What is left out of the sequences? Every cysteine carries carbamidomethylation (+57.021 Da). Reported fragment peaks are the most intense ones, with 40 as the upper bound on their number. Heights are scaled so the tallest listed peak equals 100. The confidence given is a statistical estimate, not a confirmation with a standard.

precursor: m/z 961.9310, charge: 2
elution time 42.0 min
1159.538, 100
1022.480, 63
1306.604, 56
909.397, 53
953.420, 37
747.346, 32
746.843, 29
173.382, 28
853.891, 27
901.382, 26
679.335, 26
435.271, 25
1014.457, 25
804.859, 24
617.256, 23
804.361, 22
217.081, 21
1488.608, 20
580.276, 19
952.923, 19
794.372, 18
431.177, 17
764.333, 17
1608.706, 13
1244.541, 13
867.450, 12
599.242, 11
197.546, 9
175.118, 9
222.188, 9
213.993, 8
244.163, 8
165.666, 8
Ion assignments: 175.118 [y1]; 217.081 [b2]; 431.177 [b4]; 435.271 [y3]; 580.276 [y9^2+]; 599.242 [b5-H2O]; 617.256 [b5]; 679.335 [y5]; 746.843 [y11^2+]; 747.346 [y11^2+ M+1]; 764.333 [b6]; 794.372 [y6]; 804.361 [y12^2+]; 804.859 [y12^2+ M+1]; 853.891 [y13^2+]; 901.382 [b7]; 909.397 [y7]; 952.923 [p-H2O^2+]; 953.420 [p-NH3^2+]; 1014.457 [b8]; 1022.480 [y8]; 1159.538 [y9]; 1244.541 [b10]; 1306.604 [y10]; 1488.608 [b12]
Assignment: SEVDWFHIDDEDFLR 99%
Error: -0.4 ppm
Protein: Uncharacterized protein (FEAC_21220, A0A0D8FS95)
Measured neutral mass: 1921.847 Da
Residues whose order the peaks leave open: S1-E2, E11-D12, F13-L14

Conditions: The sample originates from Ferrimicrobium acidiphilum DSM 19497. Sample conditions: strain: DSM 19497; material: cells. Enzyme: trypsin. Recorded with HCD fragmentation (instrument: Orbitrap Fusion).